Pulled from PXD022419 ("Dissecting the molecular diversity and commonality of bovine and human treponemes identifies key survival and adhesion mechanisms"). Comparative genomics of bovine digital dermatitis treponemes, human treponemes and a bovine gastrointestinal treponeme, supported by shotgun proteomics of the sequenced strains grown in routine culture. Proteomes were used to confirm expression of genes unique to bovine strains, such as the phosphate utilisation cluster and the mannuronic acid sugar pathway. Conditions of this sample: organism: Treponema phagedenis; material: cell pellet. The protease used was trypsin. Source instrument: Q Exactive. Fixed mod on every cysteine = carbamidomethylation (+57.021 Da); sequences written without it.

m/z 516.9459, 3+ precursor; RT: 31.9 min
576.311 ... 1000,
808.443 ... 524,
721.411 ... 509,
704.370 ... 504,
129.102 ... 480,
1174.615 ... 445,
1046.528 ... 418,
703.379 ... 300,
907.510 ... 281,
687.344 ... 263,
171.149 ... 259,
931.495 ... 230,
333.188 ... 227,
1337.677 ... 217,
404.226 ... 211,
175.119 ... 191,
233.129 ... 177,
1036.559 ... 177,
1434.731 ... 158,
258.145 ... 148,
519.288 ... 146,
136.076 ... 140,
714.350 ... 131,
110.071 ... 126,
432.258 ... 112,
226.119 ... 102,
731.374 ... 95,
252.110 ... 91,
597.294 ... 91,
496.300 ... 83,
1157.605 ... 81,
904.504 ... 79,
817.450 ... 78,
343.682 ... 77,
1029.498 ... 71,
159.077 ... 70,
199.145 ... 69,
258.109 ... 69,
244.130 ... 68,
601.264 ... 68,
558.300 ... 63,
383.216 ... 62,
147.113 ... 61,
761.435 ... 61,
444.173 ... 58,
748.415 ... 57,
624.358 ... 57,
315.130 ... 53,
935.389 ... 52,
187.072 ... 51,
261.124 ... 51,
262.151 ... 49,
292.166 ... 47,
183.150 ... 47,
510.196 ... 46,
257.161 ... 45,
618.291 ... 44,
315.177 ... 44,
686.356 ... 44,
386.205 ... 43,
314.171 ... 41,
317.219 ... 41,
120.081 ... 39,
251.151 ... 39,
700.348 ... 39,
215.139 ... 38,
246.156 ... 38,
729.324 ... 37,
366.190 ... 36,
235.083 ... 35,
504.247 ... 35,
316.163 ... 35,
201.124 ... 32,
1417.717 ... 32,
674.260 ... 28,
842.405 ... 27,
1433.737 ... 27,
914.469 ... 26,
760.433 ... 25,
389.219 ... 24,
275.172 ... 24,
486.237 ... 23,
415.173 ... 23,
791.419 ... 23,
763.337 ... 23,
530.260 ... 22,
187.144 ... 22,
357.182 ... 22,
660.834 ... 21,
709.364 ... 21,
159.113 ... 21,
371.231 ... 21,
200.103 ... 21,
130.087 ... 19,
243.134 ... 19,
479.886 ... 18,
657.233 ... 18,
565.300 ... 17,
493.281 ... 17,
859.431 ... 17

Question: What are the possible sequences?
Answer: VVDAQEVSPQLHAR [99%]

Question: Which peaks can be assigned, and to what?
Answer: 808.443 is y7+, 721.411 is y6+, 907.510 is y8+, 171.149 is a2+, 175.119 is y1+, 1036.559 is y9+, 110.071 is imm. H, 496.300 is y4+, 199.145 is b2+, 383.216 is y3+, 444.173 is internal DAQE, 624.358 is y5+, 315.130 is internal DAQ, 314.171 is b3+, 246.156 is y2+, 366.190 is y3-NH3+, 791.419 is y7-NH3+

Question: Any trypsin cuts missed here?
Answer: The peptide contains none.